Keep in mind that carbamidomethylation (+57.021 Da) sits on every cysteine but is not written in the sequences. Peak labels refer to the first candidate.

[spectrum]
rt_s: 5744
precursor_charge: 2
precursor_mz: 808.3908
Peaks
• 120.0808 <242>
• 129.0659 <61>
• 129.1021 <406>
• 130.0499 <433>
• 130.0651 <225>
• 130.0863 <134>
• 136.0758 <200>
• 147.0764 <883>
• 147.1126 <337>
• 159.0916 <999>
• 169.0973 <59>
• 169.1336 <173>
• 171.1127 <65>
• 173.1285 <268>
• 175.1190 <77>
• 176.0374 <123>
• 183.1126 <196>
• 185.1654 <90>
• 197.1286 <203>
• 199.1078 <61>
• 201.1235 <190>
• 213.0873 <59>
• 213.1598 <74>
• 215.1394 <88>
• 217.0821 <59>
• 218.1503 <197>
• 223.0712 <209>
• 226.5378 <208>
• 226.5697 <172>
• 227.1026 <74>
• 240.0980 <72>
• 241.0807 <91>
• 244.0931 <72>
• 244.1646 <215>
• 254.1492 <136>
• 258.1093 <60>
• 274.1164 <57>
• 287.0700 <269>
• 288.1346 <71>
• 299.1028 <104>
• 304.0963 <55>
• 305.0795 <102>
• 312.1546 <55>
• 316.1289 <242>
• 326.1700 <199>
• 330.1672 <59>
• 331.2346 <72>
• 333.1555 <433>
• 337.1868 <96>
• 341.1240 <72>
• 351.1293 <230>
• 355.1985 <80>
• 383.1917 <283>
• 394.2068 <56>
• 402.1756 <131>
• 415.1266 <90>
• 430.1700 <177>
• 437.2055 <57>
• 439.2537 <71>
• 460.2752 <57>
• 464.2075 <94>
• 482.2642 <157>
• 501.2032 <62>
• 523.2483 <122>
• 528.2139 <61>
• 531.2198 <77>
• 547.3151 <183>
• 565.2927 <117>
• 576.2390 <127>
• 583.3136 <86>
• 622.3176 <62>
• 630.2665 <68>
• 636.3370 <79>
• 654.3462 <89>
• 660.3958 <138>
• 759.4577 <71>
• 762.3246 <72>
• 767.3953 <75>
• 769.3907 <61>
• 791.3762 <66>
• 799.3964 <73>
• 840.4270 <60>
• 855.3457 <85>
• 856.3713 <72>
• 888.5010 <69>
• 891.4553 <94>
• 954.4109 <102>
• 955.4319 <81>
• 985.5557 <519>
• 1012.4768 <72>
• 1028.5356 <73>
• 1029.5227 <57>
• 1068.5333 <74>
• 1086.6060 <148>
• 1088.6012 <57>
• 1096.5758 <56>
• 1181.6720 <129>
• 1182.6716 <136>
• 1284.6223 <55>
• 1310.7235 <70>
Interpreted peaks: 147.08 y1 +Q | 333.16 y2 +W | 576.24 y5 +AGD | 762.32 y6 +W | 201.12 b2 +LS | 654.35 b7 | 129.07 y1-H2O | 130.05 y1-NH3 | 316.13 y2-NH3 | 430.17 y3-H2O | 183.11 b2-H2O | 254.15 b3-H2O | 636.34 b7-H2O | 173.13 a2 | 244.16 a3 | 244.09 int(AGD) | 312.15 int(EVT-H2O) | 330.17 int(EVT) | 355.20 int(SAPV) | 383.19 int(PVGE) | 482.26 int(PVGEV) | 159.09 imm. W
Interpretation: LSAPVGEVTWAGDWQ
Probability: 90%
PTMs: none
Formula: C74H106N18O23
Intensity explained: 37%
Backbone bonds with an ion: 6 of 14
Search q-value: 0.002
From protein: ABC-type dipeptide transport system, periplasmic component (Ferpe_0409, H9UAK6)
Measured neutral mass: 1614.767 Da
Termini: one end was not made by the enzyme
Residues whose order the peaks leave open: L1-S2, A3-E7, V8-T9, A11-D13

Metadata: Origin (species): Fervidobacterium pennivorans DSM 9078. Enzyme: trypsin. Note that the instrument was Orbitrap Exploris 480.